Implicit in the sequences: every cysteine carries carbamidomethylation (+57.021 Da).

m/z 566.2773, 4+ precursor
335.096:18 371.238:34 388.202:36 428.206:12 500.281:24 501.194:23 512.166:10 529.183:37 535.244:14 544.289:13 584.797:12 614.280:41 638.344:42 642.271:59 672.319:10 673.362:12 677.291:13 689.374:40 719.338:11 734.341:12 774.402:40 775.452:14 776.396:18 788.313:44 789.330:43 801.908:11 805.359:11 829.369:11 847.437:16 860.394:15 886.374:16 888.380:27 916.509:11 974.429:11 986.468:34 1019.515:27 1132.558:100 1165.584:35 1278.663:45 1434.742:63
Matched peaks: {"y3 +VPR": 371.238, "y4 +E": 500.281, "y6 +HH": 774.402, "y9 +DYL": 1165.584, "y10 +L": 1278.663, "y11++ +V": 689.374, "y12 +G": 1434.742, "b4": 529.183, "b5 +L": 642.271, "y13-H2O++": 801.908, "a4": 501.194, "a5": 614.280}
Candidates: {"HMEMLWGVLDYLHHEVPR": "99%"}
Modified residues: none
Elemental formula: C103H152N28O26S2
Mass error: -3.2 ppm
Intensity explained: 42%
Bonds covered: 9 of 17
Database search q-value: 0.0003
From protein: Phospholipase B1, membrane-associated (Plb1, Q3TTY0)
Protein positions: 199-216
Precursor neutral mass: 2261.080 Da
Order taken from the database: H1-M4, D10-L12, V16-R18

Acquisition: Sampled organism(s): Mus musculus. Recorded for this sample: material: sperm from caudal epididymis; time: 8 weeks old; multiplexed genotypes: Tmem232 knockout and wild type. Protease for the digest: trypsin. For these measurements the instrument was timsTOF Pro. Peaks come from MaxQuant's processed lists, in which most multiply charged fragments are given as 1+.